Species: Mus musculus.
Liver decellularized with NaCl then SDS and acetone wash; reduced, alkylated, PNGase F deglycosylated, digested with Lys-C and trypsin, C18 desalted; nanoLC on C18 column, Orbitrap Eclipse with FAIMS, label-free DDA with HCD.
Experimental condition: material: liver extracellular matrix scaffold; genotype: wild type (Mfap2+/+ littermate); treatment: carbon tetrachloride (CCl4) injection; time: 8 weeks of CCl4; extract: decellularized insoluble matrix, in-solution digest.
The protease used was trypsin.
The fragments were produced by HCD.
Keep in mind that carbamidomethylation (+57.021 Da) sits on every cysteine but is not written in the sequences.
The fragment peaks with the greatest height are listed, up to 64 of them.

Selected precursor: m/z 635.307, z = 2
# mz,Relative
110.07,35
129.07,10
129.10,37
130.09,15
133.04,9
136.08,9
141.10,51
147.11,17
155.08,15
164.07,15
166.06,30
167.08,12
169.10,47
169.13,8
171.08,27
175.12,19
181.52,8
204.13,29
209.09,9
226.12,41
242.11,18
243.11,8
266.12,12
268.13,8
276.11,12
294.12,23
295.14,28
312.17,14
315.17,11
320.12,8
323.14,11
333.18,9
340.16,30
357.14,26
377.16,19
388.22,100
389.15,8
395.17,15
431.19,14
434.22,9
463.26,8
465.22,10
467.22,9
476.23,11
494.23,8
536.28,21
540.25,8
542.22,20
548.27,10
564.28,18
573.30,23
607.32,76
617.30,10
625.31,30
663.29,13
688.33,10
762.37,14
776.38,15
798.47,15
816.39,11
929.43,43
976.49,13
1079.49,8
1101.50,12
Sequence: [Formyl]-HQTVLDNTEGK
Confidence in the match: 90%
Molecular formula: C52H84N16O21; Matched intensity: 34%; Measured neutral mass: 1268.599 Da; Stretches of unproven order: none
Peak identities: imm. H at 110.07 | y_1-H2O at 129.10 | y_1-NH3 at 130.09 | y_1 at 147.11 | b_1 at 166.06 | y_2 at 204.13 | a_2 at 266.12 | b_2-H2O at 276.11 | b_2 at 294.12 | y_3-H2O at 315.17 | y_3 at 333.18 | b_3-H2O at 377.16 | b_3 at 395.17 | y_4 at 434.22 | b_4-H2O at 476.23 | b_4 at 494.23 | y_5 at 548.27 | b_5 at 607.32 | y_6 at 663.29 | y_7 at 776.38 | y_9 at 976.49